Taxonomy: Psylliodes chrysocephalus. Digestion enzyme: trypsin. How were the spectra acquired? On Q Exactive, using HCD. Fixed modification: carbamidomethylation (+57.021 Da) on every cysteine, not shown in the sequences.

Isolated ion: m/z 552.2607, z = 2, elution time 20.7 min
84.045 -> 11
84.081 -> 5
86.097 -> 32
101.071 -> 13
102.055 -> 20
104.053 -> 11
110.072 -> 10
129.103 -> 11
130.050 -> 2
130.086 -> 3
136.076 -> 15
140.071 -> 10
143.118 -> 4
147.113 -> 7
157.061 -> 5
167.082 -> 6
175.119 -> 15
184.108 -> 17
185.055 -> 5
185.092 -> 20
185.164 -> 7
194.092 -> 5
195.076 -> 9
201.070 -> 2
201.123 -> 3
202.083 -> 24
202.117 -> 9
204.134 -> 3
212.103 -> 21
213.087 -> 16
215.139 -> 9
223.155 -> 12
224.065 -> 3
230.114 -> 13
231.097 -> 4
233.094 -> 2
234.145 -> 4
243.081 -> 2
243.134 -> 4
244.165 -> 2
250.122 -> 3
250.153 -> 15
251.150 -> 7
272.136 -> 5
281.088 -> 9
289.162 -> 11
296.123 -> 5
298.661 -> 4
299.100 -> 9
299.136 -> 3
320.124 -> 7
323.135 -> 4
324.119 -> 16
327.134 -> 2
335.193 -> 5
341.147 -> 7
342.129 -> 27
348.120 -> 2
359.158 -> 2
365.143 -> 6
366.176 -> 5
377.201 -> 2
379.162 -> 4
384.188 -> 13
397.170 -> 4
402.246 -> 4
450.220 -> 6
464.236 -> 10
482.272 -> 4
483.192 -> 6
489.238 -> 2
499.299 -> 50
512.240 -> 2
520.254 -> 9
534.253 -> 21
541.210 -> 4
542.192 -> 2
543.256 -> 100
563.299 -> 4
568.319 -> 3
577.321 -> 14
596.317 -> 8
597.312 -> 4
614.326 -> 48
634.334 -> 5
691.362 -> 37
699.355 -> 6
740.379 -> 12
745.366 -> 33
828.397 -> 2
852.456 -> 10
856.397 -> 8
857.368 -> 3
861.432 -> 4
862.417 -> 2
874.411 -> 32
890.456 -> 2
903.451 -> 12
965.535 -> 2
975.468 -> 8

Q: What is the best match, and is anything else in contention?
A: QTEMS[Formyl]PLNR
Confidence: good, 90%

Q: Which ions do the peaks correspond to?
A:
175.119,y1
289.162,y2
402.246,y3
499.299,y4
250.153,y4(2+)
614.326,y5
745.366,y6
874.411,y7
230.114,b2
359.158,b3
272.136,y2-NH3
482.272,y4-NH3
596.317,y5-H2O
298.661,y5-H2O(2+)
856.397,y7-H2O
212.103,b2-H2O
213.087,b2-NH3
341.147,b3-H2O
342.129,b3-NH3
101.071,a1
202.117,a2
543.256,parent-H2O(2+)
231.097,TE internal
84.045,imm. E-H2O
86.097,imm. L/I
102.055,imm. E
104.053,imm. M

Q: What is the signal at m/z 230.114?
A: The signal at m/z 230.114 is annotated b2: the first 2 residues (QT), charge 1+.